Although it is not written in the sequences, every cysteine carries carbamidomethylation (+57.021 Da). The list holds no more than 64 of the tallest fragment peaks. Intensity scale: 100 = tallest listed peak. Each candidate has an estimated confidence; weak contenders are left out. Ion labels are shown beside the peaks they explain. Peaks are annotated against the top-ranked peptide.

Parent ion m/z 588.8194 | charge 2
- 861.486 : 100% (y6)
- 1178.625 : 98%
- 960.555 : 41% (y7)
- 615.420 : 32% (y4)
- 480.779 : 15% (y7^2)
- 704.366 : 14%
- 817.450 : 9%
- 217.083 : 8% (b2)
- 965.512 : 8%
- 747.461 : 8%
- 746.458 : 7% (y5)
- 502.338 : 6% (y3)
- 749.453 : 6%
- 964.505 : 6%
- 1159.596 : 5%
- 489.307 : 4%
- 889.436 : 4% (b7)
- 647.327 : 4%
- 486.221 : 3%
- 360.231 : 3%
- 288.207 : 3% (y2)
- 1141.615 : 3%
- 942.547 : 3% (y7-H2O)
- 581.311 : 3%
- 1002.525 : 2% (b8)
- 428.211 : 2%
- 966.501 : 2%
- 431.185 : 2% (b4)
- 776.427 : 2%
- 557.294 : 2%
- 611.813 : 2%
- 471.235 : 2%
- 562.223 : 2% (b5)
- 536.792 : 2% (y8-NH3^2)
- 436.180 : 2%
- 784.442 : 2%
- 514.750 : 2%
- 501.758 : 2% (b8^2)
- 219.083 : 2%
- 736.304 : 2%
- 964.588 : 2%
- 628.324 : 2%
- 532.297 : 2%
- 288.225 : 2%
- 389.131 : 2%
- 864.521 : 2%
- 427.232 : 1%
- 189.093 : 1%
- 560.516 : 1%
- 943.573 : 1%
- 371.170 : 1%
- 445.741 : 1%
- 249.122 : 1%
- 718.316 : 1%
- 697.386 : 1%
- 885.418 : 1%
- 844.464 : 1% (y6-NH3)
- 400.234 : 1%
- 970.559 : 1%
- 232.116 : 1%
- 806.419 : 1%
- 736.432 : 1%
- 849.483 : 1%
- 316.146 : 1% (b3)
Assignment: SEVDMLK[+86.0368]IR
ID confidence: 0.90
Calculated monoisotopic mass: 1175.6220 Da | Share of listed intensity explained: 51% | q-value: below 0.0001 | Taxon: Mus musculus | Residues the ladder does not order: S1-E2

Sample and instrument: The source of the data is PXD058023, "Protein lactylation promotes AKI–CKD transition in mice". Taxonomy: Mus musculus. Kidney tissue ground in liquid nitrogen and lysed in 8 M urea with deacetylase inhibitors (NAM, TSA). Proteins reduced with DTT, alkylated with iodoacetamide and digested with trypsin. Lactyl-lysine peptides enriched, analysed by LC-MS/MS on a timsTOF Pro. Experimental condition: material: kidney. The proteins had been digested by trypsin. Measurements were performed with timsTOF Pro as the instrument. Peaks come from MaxQuant's processed lists, in which most multiply charged fragments are given as 1+.